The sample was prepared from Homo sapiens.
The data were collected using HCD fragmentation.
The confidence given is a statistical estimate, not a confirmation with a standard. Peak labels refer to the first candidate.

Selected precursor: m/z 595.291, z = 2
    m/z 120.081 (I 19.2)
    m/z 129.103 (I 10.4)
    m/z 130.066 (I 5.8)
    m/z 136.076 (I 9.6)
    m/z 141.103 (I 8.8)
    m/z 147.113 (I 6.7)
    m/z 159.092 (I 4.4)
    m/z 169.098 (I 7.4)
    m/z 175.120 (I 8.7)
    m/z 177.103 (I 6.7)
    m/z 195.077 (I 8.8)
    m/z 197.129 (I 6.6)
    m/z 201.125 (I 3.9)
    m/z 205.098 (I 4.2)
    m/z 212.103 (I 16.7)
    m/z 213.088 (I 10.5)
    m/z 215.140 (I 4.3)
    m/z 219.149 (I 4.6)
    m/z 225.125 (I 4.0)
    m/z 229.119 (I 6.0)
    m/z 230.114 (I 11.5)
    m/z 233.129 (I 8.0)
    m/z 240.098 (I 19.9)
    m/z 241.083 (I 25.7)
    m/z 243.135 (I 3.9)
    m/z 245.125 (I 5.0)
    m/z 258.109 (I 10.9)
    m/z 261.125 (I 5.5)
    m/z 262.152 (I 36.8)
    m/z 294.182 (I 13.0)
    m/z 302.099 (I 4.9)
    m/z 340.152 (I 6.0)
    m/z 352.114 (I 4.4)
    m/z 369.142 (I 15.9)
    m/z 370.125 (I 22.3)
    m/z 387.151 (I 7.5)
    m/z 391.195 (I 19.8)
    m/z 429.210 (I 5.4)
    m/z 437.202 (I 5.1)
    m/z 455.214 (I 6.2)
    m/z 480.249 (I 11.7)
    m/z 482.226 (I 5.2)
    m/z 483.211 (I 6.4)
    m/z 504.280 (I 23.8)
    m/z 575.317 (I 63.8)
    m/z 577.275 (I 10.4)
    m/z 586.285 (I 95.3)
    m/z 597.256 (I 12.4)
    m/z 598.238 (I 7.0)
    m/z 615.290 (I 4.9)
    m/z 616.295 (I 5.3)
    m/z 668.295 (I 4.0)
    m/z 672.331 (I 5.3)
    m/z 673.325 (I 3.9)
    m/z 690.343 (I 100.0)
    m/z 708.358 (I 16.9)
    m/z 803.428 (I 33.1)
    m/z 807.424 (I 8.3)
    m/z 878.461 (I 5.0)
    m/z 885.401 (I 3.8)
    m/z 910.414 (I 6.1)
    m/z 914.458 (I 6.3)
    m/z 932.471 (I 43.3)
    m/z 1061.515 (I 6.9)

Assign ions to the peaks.
175.12 y1, 201.13 int(ID-CO), 215.14 int(EI-CO), 225.13 int(EI-H2O), 229.12 int(ID), 230.11 a2, 240.10 b2-H2O, 241.08 b2-NH3, 243.14 int(EI), 245.13 y2-NH3, 258.11 b2, 262.15 y2, 369.14 b3-H2O, 370.13 b3-NH3, 387.15 b3, 391.20 y3, 482.23 b4-H2O, 483.21 b4-NH3, 504.28 y4, 575.32 y5, 586.29 prec-H2O²⁺, 597.26 b5-H2O, 598.24 b5-NH3, 668.30 b6-H2O, 672.33 y6-H2O, 690.34 y6, 803.43 y7, 910.41 b8-H2O, 914.46 y8-H2O, 932.47 y8, 1061.52 y9

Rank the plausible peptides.
QEEIDALESR
Assignment confidence: 99%

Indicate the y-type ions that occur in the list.
y1, y2, y3, y4, y5, y6, y7, y8 and y9.

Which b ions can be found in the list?
b2 and b3.